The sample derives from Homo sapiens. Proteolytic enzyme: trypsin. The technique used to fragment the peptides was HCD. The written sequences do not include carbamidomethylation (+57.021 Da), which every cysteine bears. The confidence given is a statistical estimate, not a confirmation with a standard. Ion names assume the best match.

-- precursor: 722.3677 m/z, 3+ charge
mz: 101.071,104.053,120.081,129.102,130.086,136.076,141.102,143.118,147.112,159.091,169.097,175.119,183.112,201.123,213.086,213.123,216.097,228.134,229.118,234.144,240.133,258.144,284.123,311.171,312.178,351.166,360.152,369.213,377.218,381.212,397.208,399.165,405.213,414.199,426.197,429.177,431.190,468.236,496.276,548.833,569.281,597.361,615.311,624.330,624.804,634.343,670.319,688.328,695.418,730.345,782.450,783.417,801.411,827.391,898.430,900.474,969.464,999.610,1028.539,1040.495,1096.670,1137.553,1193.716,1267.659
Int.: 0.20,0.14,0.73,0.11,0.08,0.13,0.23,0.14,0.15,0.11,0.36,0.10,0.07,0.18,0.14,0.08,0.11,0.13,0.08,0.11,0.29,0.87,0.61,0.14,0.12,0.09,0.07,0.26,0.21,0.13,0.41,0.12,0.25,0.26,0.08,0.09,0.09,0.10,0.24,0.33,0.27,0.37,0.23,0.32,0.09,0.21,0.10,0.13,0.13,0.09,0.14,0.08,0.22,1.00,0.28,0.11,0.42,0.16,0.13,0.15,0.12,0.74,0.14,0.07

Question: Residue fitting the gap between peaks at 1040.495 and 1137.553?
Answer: The two peaks differ by 97.058; this matches proline (P), residue mass 97.053.

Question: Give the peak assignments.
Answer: {"y1 +K": 147.112, "y2 +S": 234.144, "y3 +F": 381.212, "y5 +FS": 615.311, "y6 +D": 730.345, "y7 +P": 827.391, "y7 2+": 414.199, "y8 +A": 898.430, "y9 +A": 969.464, "y10 +A": 1040.495, "y11 +P": 1137.553, "y11 2+": 569.281, "b3 +SGL": 258.144, "b4 +F": 405.213, "b7 +PAD": 688.328, "b8 +I": 801.411, "b9 +V": 900.474, "b10 +Q": 1028.539, "b13 +PAA": 1267.659, "y1-H2O": 129.102, "y1-NH3": 130.086, "b3-H2O": 240.133, "b7-H2O": 670.319, "a4": 377.218, "internal PA-CO": 141.102, "internal PA": 169.097, "internal DI-CO": 201.123, "internal PD": 213.086, "internal VQ": 228.134, "internal DI": 229.118, "internal PAD": 284.123, "internal PAAA": 311.171, "internal PDF": 360.152, "internal PADI": 397.208, "internal FPAD": 431.190, "internal PADIV": 496.276, "internal PADIVQ": 624.330, "imm(Q)": 101.071, "imm(F)": 120.081}

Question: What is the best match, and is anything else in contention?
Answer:
  SGLFPADIVQPAAAPDFSFSK - 99%

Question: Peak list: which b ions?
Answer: b3, b4, b7, b8, b9, b10 and b13.